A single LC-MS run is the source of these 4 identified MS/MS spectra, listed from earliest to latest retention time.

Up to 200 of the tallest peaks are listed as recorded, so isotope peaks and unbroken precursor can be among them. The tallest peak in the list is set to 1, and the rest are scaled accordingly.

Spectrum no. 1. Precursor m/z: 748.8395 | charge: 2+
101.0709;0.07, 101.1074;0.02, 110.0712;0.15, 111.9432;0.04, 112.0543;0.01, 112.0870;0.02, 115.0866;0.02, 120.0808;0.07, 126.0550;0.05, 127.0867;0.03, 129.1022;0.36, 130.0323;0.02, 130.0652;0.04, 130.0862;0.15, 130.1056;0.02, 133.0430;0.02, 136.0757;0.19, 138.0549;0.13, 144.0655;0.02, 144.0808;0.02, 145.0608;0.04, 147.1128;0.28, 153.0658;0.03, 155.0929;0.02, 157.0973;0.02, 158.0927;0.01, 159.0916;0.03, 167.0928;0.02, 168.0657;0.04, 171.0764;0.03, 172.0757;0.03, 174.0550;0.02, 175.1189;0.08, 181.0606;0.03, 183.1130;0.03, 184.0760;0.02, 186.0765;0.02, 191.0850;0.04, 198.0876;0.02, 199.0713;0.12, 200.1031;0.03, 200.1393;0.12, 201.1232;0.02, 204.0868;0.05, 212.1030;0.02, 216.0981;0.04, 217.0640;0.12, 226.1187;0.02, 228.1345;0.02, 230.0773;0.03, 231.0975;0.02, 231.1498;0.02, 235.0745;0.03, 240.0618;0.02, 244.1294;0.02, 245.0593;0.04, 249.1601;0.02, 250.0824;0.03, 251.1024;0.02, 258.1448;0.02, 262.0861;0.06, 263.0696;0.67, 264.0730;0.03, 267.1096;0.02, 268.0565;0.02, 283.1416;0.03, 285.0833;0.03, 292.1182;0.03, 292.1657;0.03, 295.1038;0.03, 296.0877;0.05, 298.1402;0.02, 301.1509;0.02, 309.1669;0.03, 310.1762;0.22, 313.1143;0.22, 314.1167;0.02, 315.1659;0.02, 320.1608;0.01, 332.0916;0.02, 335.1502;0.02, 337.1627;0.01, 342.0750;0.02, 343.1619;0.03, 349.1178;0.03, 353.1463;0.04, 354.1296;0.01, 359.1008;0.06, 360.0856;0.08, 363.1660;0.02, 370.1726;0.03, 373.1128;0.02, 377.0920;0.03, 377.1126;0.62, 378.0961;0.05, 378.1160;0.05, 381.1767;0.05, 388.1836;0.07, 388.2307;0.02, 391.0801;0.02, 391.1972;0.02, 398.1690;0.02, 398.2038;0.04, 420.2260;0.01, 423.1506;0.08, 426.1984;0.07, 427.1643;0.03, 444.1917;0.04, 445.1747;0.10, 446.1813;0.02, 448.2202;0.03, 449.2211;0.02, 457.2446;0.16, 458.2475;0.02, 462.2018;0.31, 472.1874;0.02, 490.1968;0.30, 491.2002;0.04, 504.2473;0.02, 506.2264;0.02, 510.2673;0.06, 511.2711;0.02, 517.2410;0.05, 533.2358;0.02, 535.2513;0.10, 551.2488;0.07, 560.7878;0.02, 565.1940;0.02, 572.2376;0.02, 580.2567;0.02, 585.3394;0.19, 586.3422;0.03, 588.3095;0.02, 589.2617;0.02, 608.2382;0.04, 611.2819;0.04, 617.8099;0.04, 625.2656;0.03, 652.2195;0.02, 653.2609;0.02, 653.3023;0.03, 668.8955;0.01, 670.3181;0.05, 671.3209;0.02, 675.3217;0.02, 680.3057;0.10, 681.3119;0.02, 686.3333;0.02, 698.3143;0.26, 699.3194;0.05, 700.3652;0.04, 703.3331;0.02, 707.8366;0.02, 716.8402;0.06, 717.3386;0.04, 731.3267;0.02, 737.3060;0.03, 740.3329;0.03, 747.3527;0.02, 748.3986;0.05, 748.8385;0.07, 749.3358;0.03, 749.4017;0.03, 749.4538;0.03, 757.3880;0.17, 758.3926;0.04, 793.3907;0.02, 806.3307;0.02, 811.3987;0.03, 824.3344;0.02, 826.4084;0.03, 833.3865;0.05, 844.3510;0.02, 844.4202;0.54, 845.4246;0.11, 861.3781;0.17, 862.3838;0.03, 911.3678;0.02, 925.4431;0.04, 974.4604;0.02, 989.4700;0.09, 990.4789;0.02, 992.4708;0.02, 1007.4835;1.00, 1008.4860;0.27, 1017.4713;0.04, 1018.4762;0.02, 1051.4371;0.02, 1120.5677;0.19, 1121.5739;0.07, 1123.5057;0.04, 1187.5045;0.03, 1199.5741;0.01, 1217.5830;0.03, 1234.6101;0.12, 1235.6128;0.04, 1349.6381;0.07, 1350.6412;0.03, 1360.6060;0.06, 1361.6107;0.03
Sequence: M(ox)DNIYSGDKFYK (confidence 99%)
Modifications: oxidation on M1
Fragment matches: 101.1074 imm. K | 120.0808 imm. F | 129.1022 y1-H2O | 130.0862 y1-NH3 | 136.0757 imm. Y | 145.0608 int. SG | 147.1128 y1 | 199.0713 b2-CH4SO | 200.1393 int. NI-CO | 228.1345 int. NI | 230.0773 int. DN | 235.0745 a2 | 244.1294 int. DK | 245.0593 b2-H2O | 251.1024 int. YS | 263.0696 b2 | 264.0730 b2 iso1 | 292.1657 y2-H2O | 301.1509 int. GDK | 310.1762 y2 | 313.1143 b3-CH4SO | 314.1167 b3-CH4SO iso1 | 343.1619 int. DNI | 349.1178 a3 | 359.1008 b3-H2O | 360.0856 b3-NH3 | 377.1126 b3 | 378.1160 b3 iso1 | 388.1836 int. SGDK | 391.1972 int. NIY | 423.1506 int. YSGD | 426.1984 b4-CH4SO | 448.2202 int. GDKF | 449.2211 int. GDKF iso1 | 457.2446 y3 | 458.2475 y3 iso1 | 462.2018 a4 | 472.1874 b4-H2O | 490.1968 b4 | 491.2002 b4 iso1 | 504.2473 y8++ | 506.2264 int. DNIY | 560.7878 y9++ | 585.3394 y4 | 586.3422 y4 iso1 | 589.2617 b5-CH4SO | 617.8099 y10++ | 625.2656 a5 | 653.2609 b5 | 675.3217 y11++ | 700.3652 y5 | 716.8402 parent-CH4SO++ | 717.3386 parent-CH4SO++ iso1 | 740.3329 parent-NH3++ | 748.8385 parent++ | 749.3358 parent++ iso1 | 757.3880 y6 | 758.3926 y6 iso1 | 826.4084 y7-H2O | 844.4202 y7 | 845.4246 y7 iso1 | 989.4700 y8-H2O | 990.4789 y8-H2O iso1 | 1007.4835 y8 | 1008.4860 y8 iso1 | 1120.5677 y9 | 1121.5739 y9 iso1 | 1123.5057 b10-CH4SO | 1187.5045 b10 | 1217.5830 y10-NH3 | 1234.6101 y10 | 1235.6128 y10 iso1 | 1349.6381 y11 | 1350.6412 y11 iso1

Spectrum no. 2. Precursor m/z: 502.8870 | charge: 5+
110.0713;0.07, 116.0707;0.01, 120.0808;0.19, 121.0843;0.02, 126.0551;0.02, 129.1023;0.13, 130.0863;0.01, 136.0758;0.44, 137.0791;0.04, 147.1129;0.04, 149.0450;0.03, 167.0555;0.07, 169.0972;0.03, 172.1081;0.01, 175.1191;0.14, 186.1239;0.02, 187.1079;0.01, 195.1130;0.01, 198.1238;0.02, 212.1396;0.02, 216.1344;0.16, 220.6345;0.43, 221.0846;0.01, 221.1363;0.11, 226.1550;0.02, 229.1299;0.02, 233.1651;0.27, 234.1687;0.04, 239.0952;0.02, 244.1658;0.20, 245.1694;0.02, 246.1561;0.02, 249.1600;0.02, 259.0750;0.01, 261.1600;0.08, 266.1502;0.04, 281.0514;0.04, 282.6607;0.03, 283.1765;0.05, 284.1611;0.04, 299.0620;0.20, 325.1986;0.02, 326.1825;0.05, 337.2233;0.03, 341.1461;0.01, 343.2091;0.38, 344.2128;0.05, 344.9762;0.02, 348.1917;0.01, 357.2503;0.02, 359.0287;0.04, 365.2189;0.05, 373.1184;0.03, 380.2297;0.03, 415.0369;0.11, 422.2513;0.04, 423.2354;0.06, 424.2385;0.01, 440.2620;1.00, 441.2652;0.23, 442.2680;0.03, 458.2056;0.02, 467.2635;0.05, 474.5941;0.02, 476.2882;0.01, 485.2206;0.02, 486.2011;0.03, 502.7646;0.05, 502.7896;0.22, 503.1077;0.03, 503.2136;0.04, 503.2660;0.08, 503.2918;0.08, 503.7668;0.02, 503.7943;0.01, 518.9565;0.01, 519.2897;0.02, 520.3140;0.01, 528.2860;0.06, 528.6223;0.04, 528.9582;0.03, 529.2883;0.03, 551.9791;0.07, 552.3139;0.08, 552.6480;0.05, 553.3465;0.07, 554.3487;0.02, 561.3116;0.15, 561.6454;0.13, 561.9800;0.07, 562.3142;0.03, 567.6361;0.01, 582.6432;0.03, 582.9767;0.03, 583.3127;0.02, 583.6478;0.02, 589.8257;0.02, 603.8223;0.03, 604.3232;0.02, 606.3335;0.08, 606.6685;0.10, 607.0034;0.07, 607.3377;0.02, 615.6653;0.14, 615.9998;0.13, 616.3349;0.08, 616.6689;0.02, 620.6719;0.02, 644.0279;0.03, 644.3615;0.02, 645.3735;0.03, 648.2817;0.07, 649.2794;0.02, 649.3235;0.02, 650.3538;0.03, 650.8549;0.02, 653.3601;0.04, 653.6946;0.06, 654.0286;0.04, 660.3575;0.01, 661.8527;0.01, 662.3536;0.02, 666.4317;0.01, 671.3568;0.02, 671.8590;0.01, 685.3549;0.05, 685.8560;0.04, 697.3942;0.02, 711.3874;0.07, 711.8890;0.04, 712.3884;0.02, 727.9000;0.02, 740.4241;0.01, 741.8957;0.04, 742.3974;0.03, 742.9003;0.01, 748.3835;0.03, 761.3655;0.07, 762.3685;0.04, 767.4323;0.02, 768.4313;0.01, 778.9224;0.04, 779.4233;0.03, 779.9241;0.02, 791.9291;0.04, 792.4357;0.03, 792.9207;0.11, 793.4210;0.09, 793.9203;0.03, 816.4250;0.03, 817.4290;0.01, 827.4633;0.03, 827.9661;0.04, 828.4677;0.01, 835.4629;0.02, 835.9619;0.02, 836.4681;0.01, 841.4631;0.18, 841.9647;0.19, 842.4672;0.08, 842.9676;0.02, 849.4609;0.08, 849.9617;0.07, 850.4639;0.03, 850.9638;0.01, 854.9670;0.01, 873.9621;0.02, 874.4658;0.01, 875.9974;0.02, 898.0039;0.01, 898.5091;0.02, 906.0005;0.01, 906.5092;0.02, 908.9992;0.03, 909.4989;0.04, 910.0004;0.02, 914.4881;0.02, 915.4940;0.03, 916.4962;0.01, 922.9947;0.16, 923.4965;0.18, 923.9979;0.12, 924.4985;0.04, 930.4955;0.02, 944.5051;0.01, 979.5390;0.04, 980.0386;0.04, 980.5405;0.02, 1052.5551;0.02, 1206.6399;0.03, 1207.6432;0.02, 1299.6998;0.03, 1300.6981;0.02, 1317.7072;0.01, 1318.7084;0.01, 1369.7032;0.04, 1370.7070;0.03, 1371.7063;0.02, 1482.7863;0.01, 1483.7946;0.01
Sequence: FISKPNEVHKHPPAVYLLPPAR (confidence 99%)
Modifications: none
Fragment matches: 110.0713 imm. H | 120.0808 imm. F | 121.0843 imm. F iso1 | 136.0758 imm. Y | 137.0791 imm. Y iso1 | 169.0972 int. PA | 172.1081 y3++ | 175.1191 y1 | 195.1130 int. PP | 198.1238 int. SK-H2O | 216.1344 int. SK | 220.6345 y4++ | 221.1363 y4++ iso1 | 226.1550 int. KP | 229.1299 y2-NH3 | 233.1651 a2 | 234.1687 a2 iso1 | 246.1561 y2 | 261.1600 b2 | 266.1502 int. PPA | 325.1986 y3-H2O | 326.1825 y3-NH3 | 341.1461 int. PNE | 343.2091 y3 | 344.2128 y3 iso1 | 348.1917 b3 | 365.2189 int. PPAV | 422.2513 y4-H2O | 423.2354 y4-NH3 | 424.2385 y4-NH3 iso1 | 440.2620 y4 | 441.2652 y4 iso1 | 442.2680 y4 iso2 | 476.2882 b4 | 528.2860 b14+++ | 528.6223 b14+++ iso1 | 528.9582 b14+++ iso2 | 529.2883 b14+++ iso3 | 553.3465 y5 | 554.3487 y5 iso1 | 561.3116 b15+++ | 561.6454 b15+++ iso1 | 561.9800 b15+++ iso2 | 562.3142 b15+++ iso3 | 615.6653 b16+++ | 615.9998 b16+++ iso1 | 616.3349 b16+++ iso2 | 616.6689 b16+++ iso3 | 650.3538 b11-H2O++ | 650.8549 b11-H2O++ iso1 | 653.3601 b17+++ | 653.6946 b17+++ iso1 | 654.0286 b17+++ iso2 | 666.4317 y6 | 791.9291 b14++ | 792.4357 b14++ iso1 | 816.4250 b7 | 817.4290 b7 iso1 | 841.4631 b15++ | 841.9647 b15++ iso1 | 842.4672 b15++ iso2 | 842.9676 b15++ iso3 | 914.4881 b16-NH3++ | 915.4940 b8 | 916.4962 b8 iso1 | 922.9947 b16++ | 923.4965 b16++ iso1 | 923.9979 b16++ iso2 | 924.4985 b16++ iso3 | 979.5390 b17++ | 980.0386 b17++ iso1 | 980.5405 b17++ iso2 | 1052.5551 b9 | 1299.6998 b11-H2O | 1300.6981 b11-H2O iso1 | 1317.7072 b11 | 1318.7084 b11 iso1

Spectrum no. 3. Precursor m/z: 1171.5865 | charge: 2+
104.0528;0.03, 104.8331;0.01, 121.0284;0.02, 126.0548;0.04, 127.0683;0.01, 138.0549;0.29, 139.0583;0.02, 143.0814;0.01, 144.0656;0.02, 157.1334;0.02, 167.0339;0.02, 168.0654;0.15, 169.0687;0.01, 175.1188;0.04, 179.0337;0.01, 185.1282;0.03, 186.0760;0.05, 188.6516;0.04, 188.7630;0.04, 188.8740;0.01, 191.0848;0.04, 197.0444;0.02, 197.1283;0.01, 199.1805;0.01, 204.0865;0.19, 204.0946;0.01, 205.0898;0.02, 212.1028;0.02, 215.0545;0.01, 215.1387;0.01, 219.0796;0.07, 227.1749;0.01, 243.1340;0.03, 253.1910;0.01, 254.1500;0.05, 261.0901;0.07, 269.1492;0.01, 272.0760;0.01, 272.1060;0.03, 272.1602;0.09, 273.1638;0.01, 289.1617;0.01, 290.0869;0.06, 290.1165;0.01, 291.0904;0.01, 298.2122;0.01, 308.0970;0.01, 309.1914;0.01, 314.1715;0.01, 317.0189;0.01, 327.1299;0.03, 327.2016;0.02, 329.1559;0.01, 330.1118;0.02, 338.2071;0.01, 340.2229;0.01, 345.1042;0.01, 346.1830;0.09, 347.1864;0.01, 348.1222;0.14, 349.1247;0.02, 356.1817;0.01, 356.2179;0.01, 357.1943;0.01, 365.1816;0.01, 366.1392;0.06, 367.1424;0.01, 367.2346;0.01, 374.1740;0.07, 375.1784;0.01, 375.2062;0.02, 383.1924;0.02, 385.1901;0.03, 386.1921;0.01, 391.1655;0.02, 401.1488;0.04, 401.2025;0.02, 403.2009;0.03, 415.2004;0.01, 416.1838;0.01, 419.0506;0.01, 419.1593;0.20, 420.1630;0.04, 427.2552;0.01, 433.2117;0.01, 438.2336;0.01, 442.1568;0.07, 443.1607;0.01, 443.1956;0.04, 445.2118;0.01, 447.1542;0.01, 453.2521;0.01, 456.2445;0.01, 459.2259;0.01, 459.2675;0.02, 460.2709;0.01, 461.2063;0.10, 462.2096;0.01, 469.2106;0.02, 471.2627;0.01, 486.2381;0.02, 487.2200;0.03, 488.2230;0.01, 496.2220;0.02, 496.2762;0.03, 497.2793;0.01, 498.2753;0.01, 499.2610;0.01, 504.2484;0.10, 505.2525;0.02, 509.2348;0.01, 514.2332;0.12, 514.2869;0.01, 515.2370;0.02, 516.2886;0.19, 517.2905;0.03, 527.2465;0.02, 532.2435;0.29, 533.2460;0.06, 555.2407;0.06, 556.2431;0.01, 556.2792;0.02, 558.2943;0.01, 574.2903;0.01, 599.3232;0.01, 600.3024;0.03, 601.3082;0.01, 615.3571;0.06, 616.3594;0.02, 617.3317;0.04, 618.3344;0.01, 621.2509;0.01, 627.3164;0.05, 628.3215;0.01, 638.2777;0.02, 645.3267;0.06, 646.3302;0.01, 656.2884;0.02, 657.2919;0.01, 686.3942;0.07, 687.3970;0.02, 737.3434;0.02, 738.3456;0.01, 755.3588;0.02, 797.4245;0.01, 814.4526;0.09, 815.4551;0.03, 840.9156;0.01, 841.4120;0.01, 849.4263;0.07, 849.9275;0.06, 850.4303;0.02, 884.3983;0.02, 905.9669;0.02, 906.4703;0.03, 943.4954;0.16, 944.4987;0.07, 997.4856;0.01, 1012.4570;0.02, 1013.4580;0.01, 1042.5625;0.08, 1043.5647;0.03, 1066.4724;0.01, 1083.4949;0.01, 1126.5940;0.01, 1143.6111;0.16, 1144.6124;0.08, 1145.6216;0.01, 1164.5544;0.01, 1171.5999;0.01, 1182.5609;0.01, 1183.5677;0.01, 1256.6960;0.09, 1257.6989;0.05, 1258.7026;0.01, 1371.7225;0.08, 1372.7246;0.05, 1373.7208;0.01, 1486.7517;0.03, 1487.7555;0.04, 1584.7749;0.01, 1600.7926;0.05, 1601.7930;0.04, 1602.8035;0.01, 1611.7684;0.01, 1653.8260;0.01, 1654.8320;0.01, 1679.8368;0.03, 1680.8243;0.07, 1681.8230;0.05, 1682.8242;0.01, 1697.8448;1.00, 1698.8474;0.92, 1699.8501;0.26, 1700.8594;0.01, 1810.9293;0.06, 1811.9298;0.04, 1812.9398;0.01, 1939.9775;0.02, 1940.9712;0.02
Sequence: IASMEIPNDDITVEQAVGLGNR (confidence 99%)
Modifications: none
Fragment matches: 104.0528 imm. M | 157.1334 a2 | 175.1188 y1 | 185.1282 b2 | 191.0848 int. SM-CO | 197.1283 int. IT-H2O | 212.1028 int. PN | 215.1387 int. IT | 219.0796 int. SM | 243.1340 int. EI | 254.1500 b3-H2O | 261.0901 int. ME | 272.1060 int. ASM-H2O | 272.1602 b3 | 273.1638 b3 iso1 | 289.1617 y2 | 290.1165 int. ASM | 327.1299 int. PND | 327.2016 int. VGLG | 329.1559 y3-NH3 | 330.1118 int. SME-H2O | 345.1042 int. NDD | 346.1830 y3 | 347.1864 y3 iso1 | 348.1222 int. SME | 349.1247 int. SME iso1 | 374.1740 int. MEI | 375.1784 int. MEI iso1 | 375.2062 a4 | 385.1901 b4-H2O | 386.1921 b4-H2O iso1 | 403.2009 b4 | 419.1593 int. ASME | 420.1630 int. ASME iso1 | 442.1568 int. PNDD | 443.1607 int. PNDD iso1 | 459.2675 y4 | 460.2709 y4 iso1 | 461.2063 int. SMEI | 462.2096 int. SMEI iso1 | 499.2610 y5-NH3 | 504.2484 a5 | 505.2525 a5 iso1 | 514.2332 b5-H2O | 515.2370 b5-H2O iso1 | 516.2886 y5 | 517.2905 y5 iso1 | 532.2435 b5 | 533.2460 b5 iso1 | 555.2407 int. PNDDI | 556.2431 int. PNDDI iso1 | 615.3571 y6 | 616.3594 y6 iso1 | 617.3317 a6 | 618.3344 a6 iso1 | 627.3164 b6-H2O | 628.3215 b6-H2O iso1 | 645.3267 b6 | 646.3302 b6 iso1 | 656.2884 int. PNDDIT | 657.2919 int. PNDDIT iso1 | 686.3942 y7 | 687.3970 y7 iso1 | 797.4245 y8-NH3 | 814.4526 y8 | 815.4551 y8 iso1 | 840.9156 y16-NH3++ | 841.4120 y16-NH3++ iso1 | 849.4263 y16++ | 849.9275 y16++ iso1 | 850.4303 y16++ iso2 | 905.9669 y17++ | 906.4703 y17++ iso1 | 943.4954 y9 | 944.4987 y9 iso1 | 1042.5625 y10 | 1043.5647 y10 iso1 | 1126.5940 y11-NH3 | 1143.6111 y11 | 1144.6124 y11 iso1 | 1145.6216 y11 iso2 | 1256.6960 y12 | 1257.6989 y12 iso1 | 1258.7026 y12 iso2 | 1371.7225 y13 | 1372.7246 y13 iso1 | 1373.7208 y13 iso2 | 1486.7517 y14 | 1487.7555 y14 iso1 | 1600.7926 y15 | 1601.7930 y15 iso1 | 1602.8035 y15 iso2 | 1679.8368 y16-H2O | 1680.8243 y16-NH3 | 1681.8230 y16-NH3 iso1 | 1682.8242 y16-NH3 iso2 | 1697.8448 y16 | 1698.8474 y16 iso1 | 1699.8501 y16 iso2 | 1700.8594 y16 iso3 | 1810.9293 y17 | 1811.9298 y17 iso1 | 1812.9398 y17 iso2 | 1939.9775 y18 | 1940.9712 y18 iso1

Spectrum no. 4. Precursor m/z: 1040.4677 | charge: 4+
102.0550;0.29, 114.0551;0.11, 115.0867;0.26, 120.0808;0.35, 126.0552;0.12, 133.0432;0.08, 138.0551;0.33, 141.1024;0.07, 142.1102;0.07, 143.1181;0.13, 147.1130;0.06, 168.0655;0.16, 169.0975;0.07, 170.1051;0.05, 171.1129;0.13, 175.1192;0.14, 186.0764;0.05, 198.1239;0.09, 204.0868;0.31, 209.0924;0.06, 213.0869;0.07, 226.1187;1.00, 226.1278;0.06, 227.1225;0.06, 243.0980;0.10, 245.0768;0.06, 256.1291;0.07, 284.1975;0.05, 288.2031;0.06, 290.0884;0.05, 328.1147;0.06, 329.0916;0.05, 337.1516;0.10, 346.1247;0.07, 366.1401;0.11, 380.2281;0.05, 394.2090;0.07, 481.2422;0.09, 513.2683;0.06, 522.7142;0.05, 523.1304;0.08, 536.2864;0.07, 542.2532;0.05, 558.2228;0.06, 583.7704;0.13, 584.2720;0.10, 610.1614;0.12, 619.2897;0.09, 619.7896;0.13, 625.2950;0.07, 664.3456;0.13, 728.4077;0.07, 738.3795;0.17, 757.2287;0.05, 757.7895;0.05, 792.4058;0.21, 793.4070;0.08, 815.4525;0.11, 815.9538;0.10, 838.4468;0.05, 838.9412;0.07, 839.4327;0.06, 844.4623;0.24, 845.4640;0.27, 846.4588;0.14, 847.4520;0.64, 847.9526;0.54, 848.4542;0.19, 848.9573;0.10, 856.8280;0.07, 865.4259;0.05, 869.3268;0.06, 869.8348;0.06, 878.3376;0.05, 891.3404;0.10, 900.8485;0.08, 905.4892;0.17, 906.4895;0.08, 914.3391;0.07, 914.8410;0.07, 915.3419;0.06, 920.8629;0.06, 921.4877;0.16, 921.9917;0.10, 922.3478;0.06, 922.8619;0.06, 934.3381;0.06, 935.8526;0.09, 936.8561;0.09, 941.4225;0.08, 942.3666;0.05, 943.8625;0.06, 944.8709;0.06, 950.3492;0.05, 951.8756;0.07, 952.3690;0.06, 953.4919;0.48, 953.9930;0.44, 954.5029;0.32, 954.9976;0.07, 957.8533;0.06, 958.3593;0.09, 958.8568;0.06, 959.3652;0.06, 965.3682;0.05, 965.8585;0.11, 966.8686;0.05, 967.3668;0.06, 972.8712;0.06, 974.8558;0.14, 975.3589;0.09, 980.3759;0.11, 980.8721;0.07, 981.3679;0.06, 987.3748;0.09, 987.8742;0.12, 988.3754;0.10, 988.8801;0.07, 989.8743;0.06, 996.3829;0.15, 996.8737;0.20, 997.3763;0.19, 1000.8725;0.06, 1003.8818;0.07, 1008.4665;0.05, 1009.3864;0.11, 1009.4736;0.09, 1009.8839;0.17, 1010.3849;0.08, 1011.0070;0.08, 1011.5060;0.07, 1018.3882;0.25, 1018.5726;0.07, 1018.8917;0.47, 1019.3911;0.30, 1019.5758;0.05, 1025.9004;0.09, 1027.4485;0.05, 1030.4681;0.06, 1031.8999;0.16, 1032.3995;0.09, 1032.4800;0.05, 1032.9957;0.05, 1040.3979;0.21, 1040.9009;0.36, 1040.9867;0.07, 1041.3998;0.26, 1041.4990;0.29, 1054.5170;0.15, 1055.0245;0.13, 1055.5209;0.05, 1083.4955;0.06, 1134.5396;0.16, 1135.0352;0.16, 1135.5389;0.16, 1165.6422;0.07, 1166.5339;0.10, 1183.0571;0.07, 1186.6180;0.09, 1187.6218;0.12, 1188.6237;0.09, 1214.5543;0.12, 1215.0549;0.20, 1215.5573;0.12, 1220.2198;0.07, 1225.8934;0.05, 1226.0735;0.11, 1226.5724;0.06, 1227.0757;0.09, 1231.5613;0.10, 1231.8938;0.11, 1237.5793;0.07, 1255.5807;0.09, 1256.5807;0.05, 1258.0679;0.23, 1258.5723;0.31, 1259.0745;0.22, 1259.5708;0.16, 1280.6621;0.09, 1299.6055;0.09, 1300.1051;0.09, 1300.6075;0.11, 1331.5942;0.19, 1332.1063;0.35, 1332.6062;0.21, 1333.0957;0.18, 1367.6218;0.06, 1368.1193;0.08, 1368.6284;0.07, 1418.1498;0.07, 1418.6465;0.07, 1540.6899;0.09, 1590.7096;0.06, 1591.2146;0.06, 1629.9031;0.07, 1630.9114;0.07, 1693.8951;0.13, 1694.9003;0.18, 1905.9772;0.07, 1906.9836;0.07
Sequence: (ac)-AEPQPASSGLTDETAFSC(cam)C(cam)SDPDPSTKDFLLQQTM(ox)LR (confidence 99%)
Modifications: acetylation on the N-terminus, carbamidomethylation on C18, carbamidomethylation on C19 and oxidation on M35
Fragment matches: 102.0550 imm. E | 114.0551 b1 | 120.0808 imm. F | 133.0432 imm. C(cam) | 175.1192 y1 | 243.0980 b2 | 256.1291 int. PAS | 288.2031 y2 | 328.1147 int. DPD | 346.1247 int. TDE | 394.2090 int. PQPA | 481.2422 int. PQPAS | 513.2683 int. PASSGL | 523.1304 int. C(cam)C(cam)SD | 536.2864 y4 | 664.3456 y5 | 728.4077 y6-CH4SO | 792.4058 y6 | 793.4070 y6 iso1 | 815.4525 y14-CH4SO++ | 815.9538 y14-CH4SO++ iso1 | 838.4468 y14-H2O++ | 838.9412 y14-NH3++ | 847.4520 y14++ | 847.9526 y14++ iso1 | 848.4542 y14++ iso2 | 848.9573 y14++ iso3 | 905.4892 y7 | 906.4895 y7 iso1 | 921.4877 y16-CH4SO++ | 921.9917 y16-CH4SO++ iso1 | 953.4919 y16++ | 953.9930 y16++ iso1 | 954.5029 y16++ iso2 | 954.9976 y16++ iso3 | 1011.0070 y17++ | 1011.5060 y17++ iso1 | 1018.5726 y8 | 1019.5758 y8 iso1 | 1054.5170 y18++ | 1055.0245 y18++ iso1 | 1055.5209 y18++ iso2 | 1134.5396 y19++ | 1135.0352 y19++ iso1 | 1135.5389 y19++ iso2 | 1165.6422 y9 | 1214.5543 y20++ | 1215.0549 y20++ iso1 | 1215.5573 y20++ iso2 | 1226.0735 y21-CH4SO++ | 1226.5724 y21-CH4SO++ iso1 | 1227.0757 y21-CH4SO++ iso2 | 1258.0679 y21++ | 1258.5723 y21++ iso1 | 1259.0745 y21++ iso2 | 1259.5708 y21++ iso3 | 1280.6621 y10 | 1299.6055 y22-CH4SO++ | 1300.1051 y22-CH4SO++ iso1 | 1300.6075 y22-CH4SO++ iso2 | 1331.5942 y22++ | 1332.1063 y22++ iso1 | 1332.6062 y22++ iso2 | 1629.9031 y14-CH4SO | 1630.9114 y14-CH4SO iso1 | 1693.8951 y14 | 1694.9003 y14 iso1 | 1905.9772 y16 | 1906.9836 y16 iso1

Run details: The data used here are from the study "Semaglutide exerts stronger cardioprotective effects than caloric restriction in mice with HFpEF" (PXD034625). The sample comes from Mus musculus. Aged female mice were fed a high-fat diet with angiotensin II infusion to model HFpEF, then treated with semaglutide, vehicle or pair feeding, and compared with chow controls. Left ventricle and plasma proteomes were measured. The sample: material: blood plasma. Proteins were cut into peptides with trypsin. The peptide ions were fragmented by HCD.